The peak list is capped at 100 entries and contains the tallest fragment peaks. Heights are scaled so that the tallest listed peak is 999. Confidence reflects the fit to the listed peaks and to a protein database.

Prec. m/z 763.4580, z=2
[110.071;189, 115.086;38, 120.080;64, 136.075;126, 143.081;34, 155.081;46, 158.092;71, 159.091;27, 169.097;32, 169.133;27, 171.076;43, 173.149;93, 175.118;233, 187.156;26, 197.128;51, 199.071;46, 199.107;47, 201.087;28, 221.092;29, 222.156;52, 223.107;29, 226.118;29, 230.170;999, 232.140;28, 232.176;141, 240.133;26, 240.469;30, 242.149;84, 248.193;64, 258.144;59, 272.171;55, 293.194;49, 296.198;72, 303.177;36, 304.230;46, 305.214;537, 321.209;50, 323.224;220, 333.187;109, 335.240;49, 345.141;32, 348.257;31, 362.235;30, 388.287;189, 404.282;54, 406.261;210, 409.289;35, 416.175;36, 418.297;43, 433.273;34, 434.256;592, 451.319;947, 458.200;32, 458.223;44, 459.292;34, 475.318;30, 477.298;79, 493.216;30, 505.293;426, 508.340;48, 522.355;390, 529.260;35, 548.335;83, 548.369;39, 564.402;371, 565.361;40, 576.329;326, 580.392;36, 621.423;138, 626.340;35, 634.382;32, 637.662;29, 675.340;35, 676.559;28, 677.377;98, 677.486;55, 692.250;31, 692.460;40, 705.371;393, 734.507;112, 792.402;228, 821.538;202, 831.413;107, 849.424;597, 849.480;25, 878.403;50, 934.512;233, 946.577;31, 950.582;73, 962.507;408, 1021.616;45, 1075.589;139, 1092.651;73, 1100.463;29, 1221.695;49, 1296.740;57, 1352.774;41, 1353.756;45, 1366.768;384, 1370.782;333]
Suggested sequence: [TMTpro]-EAAESGIIK[TMTpro]
ID confidence: 0.99
PTMs: a TMTpro tag on the N-terminus and a TMTpro tag on K9; Monoisotopic mass: 1524.9009 Da; Intensity explained: 53%; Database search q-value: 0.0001; Protein match: Protein MON2 homolog (Mon2, Q80TL7); Residues: 37-45; Observed mass: 1524.901 Da; Stretches of unproven order: none
Annotation:
451.319,y1
564.402,y2
677.486,y3
734.507,y4
821.538,y5
950.582,y6
1021.616,y7
1092.651,y8
434.256,b1
505.293,b2
576.329,b3
705.371,b4
792.402,b5
849.424,b6
962.507,b7
1075.589,b8
831.413,b6-18
406.261,a1
477.298,a2
548.335,a3
677.377,a4
934.512,a7
115.086,AA-28 internal
143.081,AA internal
201.087,AE internal
240.133,SGI-18 internal
258.144,SGI internal
345.141,AESG internal
305.214,cleaved tag

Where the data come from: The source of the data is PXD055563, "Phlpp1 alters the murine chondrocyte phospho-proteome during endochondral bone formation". Species sampled: Mus musculus. Sample details: material: chondrocytes; extract: total protein (unenriched); fraction: 11. Digestion was done with trypsin. Instrument = Orbitrap Fusion Lumos.